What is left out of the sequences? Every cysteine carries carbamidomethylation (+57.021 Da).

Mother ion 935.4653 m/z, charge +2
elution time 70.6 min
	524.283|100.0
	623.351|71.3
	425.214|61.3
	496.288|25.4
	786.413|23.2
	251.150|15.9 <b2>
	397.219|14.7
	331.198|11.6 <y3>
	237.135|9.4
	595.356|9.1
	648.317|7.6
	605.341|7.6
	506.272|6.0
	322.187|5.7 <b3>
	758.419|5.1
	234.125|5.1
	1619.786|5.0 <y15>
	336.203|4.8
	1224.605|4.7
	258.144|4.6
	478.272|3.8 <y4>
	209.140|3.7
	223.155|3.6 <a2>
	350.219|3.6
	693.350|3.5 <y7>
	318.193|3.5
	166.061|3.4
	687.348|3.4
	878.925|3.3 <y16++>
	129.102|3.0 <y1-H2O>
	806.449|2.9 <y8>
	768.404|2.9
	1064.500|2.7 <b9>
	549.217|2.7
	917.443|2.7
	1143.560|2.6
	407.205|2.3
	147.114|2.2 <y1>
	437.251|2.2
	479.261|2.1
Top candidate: LHAQEEEQVLGASFPSK
Assignment confidence: fairly high
Modified residues: none | Calculated monoisotopic mass: 1868.9268 Da | Matched intensity: 14% | Backbone bonds with an ion: 8 of 16 | Taxon: Nematostella vectensis | Residues the ladder does not order: Q4-V9, G11-S13, P15-S16

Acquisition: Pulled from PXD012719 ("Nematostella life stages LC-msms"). Derived from Nematostella vectensis. Protein digestion was performed with trypsin. The instrument was Q Exactive, and the fragmentation method was HCD.